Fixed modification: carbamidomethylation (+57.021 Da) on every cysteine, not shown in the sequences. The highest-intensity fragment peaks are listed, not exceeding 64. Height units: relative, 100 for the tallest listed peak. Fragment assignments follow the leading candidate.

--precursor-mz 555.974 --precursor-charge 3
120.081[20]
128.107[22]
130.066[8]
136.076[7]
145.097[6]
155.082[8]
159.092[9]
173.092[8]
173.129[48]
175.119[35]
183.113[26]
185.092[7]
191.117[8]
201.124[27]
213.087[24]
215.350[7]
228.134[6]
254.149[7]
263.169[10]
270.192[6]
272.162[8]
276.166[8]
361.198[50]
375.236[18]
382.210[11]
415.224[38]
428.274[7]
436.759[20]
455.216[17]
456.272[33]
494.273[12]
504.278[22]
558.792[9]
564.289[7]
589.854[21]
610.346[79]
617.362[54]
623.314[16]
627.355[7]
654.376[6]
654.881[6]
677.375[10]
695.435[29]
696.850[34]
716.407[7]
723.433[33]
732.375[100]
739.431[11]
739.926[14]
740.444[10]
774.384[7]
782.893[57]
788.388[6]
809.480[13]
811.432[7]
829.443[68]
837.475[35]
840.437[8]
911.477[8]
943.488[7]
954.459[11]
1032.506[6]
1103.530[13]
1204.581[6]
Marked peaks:
y1	175.119
y2	276.166
y3	375.236
y4	504.278
y5	617.362
y7	829.443
y7 2+	415.224
y8	943.488
b2	270.192
b3	456.272
b5	610.346
b6	723.433
b7	837.475
y7-H2O	811.432
a3	428.274
a6	695.435
a7	809.480
int. PG	155.082
int. PD-CO	185.092
int. PD	213.087
int. LN	228.134
int. PGLN	382.210
int. PDLE	455.216
immonium W	159.092
Peptide: RLWPGLNPDLEVTR (near certain, 99%)
Cleavages seen: 10 of 13
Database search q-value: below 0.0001
Protein: Maltokinase (FRAAL5901, Q0RDE3)
Taxon: Frankia alni
Observed mass: 1664.900 Da
Order not shown by the fragments: R1-L2, P4-G5, P8-D9
Likely also present: SLAYLAFGNR, charge 2, m/z 556.30; its peaks: b2 201.124, b3 272.162, y5 564.289, y6 677.375, y7 840.437, y8 911.477

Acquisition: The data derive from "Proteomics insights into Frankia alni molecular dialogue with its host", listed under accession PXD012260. The sample derives from Frankia alni ACN14a. Sample details: strain: ACN14a. Cleaved with trypsin. Data were collected on Q Exactive.